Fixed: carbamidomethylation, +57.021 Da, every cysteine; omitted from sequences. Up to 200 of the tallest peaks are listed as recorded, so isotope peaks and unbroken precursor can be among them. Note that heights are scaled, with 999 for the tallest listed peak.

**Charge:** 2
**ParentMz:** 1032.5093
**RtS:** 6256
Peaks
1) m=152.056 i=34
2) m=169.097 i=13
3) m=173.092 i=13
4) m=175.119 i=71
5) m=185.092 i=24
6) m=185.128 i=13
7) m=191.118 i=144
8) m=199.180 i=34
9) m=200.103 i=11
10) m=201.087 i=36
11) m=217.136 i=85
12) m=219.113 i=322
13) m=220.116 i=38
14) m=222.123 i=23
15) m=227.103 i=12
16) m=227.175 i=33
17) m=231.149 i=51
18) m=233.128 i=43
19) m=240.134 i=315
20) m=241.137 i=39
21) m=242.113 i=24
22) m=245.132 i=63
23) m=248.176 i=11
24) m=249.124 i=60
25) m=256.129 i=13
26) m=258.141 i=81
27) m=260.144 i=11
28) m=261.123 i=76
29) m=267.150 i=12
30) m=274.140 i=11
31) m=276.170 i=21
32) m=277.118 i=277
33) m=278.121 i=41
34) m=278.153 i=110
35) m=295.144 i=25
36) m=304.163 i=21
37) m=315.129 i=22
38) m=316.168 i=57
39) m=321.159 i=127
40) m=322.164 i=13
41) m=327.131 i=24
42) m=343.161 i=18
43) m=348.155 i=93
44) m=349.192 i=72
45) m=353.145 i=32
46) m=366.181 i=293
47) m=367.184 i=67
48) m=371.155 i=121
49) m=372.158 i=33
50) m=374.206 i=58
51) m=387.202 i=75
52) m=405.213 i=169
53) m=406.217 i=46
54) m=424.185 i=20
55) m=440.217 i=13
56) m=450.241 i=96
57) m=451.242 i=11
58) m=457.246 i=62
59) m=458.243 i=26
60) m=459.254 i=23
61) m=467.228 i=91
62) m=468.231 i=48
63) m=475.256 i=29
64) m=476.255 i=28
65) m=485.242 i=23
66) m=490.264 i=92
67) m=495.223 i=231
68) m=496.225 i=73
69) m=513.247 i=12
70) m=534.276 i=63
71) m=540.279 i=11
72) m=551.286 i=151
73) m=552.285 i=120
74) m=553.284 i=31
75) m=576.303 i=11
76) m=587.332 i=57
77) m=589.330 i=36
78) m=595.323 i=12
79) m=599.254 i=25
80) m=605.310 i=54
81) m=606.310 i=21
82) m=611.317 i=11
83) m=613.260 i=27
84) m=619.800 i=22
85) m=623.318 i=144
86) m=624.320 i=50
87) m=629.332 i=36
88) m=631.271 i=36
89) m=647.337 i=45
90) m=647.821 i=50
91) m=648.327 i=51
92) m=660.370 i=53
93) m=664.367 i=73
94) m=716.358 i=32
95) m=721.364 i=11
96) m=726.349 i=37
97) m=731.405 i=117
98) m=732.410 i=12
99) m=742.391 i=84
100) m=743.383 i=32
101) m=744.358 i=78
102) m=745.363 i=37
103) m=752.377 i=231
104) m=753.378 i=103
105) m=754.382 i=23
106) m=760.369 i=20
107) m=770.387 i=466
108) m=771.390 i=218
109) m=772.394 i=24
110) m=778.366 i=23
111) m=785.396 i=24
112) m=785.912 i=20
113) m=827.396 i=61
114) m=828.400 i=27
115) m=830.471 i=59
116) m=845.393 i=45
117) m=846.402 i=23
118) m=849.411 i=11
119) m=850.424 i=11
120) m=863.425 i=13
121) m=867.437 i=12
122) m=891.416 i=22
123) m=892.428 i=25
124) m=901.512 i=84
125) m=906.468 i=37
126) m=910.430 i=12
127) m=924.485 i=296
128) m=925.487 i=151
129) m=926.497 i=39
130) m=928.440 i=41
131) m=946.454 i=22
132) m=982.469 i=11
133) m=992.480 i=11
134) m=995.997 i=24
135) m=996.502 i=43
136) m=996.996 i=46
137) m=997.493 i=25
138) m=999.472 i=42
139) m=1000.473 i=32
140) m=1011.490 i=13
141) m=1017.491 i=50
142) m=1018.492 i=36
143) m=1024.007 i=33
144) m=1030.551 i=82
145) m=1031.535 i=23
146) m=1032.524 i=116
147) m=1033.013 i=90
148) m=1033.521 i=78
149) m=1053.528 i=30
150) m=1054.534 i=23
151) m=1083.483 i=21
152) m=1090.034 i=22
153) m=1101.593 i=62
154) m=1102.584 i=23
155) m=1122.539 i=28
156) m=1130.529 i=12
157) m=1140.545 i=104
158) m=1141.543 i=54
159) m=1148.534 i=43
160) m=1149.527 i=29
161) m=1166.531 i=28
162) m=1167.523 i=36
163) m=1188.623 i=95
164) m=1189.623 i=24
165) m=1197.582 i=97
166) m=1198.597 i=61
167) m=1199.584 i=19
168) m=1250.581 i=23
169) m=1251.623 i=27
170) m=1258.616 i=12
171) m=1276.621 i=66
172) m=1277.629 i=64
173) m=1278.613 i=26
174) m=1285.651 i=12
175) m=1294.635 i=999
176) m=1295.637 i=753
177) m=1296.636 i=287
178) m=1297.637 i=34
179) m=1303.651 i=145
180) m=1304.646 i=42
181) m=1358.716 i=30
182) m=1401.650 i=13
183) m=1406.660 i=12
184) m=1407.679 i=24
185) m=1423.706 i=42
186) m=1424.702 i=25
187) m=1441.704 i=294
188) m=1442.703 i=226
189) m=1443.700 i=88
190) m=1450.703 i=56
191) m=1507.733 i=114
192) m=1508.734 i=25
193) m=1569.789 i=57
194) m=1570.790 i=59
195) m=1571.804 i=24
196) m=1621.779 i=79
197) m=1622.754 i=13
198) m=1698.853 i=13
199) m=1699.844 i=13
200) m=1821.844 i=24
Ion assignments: 278.153 = y2; 349.192 = y3; 450.241 = y4; 551.286 = y5; 664.367 = y6; 924.485 = y8; 1053.528 = y9; 1197.582 = y11; 1294.635 = y12; 647.821 = y12(2+); 1441.704 = y13; 1569.789 = y14; 785.396 = y14(2+); 1698.853 = y15; 219.113 = b2; 366.181 = b3; 495.223 = b4; 623.318 = b5; 770.387 = b6; 867.437 = b7; 1011.490 = b9; 1140.545 = b10; 260.144 = y2-18; 261.123 = y2-17; 647.337 = y6-17; 1276.621 = y12-18; 605.310 = b5-18; 752.377 = b6-18; 849.411 = b15-18(2+); 191.118 = a2; 467.228 = a4; 595.323 = a5; 742.391 = a6; 173.092 = TA internal; 227.103 = EP internal; 242.113 = PGS internal; 248.176 = KF-28 internal; 249.124 = FE-28 internal; 256.129 = TTA-18 internal; 274.140 = TTA internal; 276.170 = KF internal; 277.118 = FE internal; 348.155 = AFE internal; 371.155 = PGSE internal; 374.206 = PYL internal; 387.202 = FEK-18 internal; 405.213 = FEK internal; 475.256 = PYLT internal; 552.285 = FEKF internal; 576.303 = PYLTT internal; 631.271 = PGSEPY internal; 220.116 = b2 isotope; 278.121 = FE internal isotope; 367.184 = b3 isotope; 372.158 = PGSE internal isotope; 406.217 = FEK internal isotope; 451.242 = y4 isotope; 468.231 = a4 isotope; 496.225 = b4 isotope; 553.284 = FEKF internal isotope; 606.310 = b5-18 isotope; 624.320 = b5 isotope; 648.327 = y12(2+) isotope; 753.378 = b6-18 isotope; 754.382 = b6-18 2nd isotope; 771.390 = b6 isotope; 772.394 = b6 2nd isotope; 925.487 = y8 isotope; 926.497 = y8 2nd isotope; 1054.534 = y9 isotope; 1141.543 = b10 isotope; 1277.629 = y12-18 isotope; 1295.637 = y12 isotope; 1296.636 = y12 2nd isotope; 1297.637 = y12 3rd isotope; 1442.703 = y13 isotope; 1443.700 = y13 2nd isotope; 1570.790 = y14 isotope; 1571.804 = y14 2nd isotope; 1699.844 = y15 isotope
Likeliest peptide: FAFEKFPGSEPYLTTAMK
Confidence: 99%
Formula: C98H142N20O27S
Calculated monoisotopic mass: 2063.0074 Da
Matched intensity: 64%
Bonds covered: 13 of 17
Protein match: Carbamoyl phosphate synthase large chain (carB, Q5LUX9)
Taxon: Ruegeria pomeroyi
Residues whose order the peaks leave open: F1-A2, G8-S9, P11-Y12, M17-K18
Further peaks fit a co-eluting peptide: MLAENGFDSAEAVAAVSVER (2+), giving 175.119 = y1; 245.132 = b2; 304.163 = y2; 316.168 = b3; 490.264 = y4; 589.330 = y5; 660.370 = y6; 731.405 = y7; 830.471 = y8; 901.512 = y9; 1030.551 = y10; 1101.593 = y11; 1188.623 = y12; 1303.651 = y13; 1507.733 = y15; 1621.779 = y16

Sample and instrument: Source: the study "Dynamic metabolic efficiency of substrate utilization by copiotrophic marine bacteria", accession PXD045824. Species listed for the study: Alteromonas macleodii and Ruegeria pomeroyi DSS-3. Recorded for this sample: strain: DSS-3; material: cells; medium: glucose + acetate. The proteins were cleaved with trypsin. Mass spectrometer: Orbitrap Fusion.